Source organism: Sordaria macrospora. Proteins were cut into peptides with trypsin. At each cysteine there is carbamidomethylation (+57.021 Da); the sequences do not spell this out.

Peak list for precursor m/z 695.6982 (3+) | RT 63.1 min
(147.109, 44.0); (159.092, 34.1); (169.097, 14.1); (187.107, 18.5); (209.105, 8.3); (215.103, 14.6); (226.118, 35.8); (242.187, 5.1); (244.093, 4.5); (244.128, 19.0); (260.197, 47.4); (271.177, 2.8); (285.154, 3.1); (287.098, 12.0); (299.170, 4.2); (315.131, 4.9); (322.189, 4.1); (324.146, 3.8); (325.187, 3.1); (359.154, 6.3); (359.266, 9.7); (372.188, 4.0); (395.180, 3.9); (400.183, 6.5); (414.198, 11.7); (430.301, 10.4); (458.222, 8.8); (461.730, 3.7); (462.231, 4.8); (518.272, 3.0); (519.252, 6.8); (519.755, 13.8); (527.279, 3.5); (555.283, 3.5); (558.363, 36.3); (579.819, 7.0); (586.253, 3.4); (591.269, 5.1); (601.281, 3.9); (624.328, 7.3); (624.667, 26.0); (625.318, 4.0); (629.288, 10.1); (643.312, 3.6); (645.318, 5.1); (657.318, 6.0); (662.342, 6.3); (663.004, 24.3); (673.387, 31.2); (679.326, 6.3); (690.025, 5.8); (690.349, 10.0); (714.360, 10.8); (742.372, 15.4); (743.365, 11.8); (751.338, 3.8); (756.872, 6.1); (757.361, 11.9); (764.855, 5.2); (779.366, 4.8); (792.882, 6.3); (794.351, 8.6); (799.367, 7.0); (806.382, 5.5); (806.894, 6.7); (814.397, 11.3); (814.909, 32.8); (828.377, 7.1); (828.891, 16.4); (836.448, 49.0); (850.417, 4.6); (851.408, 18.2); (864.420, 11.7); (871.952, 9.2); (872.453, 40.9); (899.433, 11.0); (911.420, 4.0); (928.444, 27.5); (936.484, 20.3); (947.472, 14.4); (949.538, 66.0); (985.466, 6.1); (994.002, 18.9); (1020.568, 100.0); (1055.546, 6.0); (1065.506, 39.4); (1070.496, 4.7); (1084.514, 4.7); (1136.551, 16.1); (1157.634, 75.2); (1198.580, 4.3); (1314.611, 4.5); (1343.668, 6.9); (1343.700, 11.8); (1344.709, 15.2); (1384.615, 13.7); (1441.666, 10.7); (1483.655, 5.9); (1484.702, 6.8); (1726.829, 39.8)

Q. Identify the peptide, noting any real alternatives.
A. {"VDKDGNIWHALYDGAAVIK": "confident, 99%"}

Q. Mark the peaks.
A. 159.092 imm W; 187.107 a2; 209.105 int(HA); 215.103 b2; 242.187 y2-H2O; 244.093 int(DGA); 244.128 int(DK); 260.197 y2; 285.154 int(GNI); 287.098 int(DGN); 299.170 int(GAAV); 315.131 int(DGAA); 322.189 int(HAL); 324.146 int(WH); 325.187 b3-H2O; 359.154 int(DKD); 359.266 y3; 395.180 int(WHA); 400.183 int(DGNI); 430.301 y4; 458.222 b4; 558.363 y6; 624.328 y17+++; 625.318 b11++; 629.288 b6; 673.387 y7; 690.025 p-NH3+++; 742.372 b7; 792.882 b14++; 836.448 y8; 871.952 y16++; 911.420 b8-NH3; 928.444 b8; 949.538 y9; 1020.568 y10; 1065.506 b9; 1136.551 b10; 1157.634 y11; 1343.700 y12; 1344.709 y12 M+1; 1726.829 b16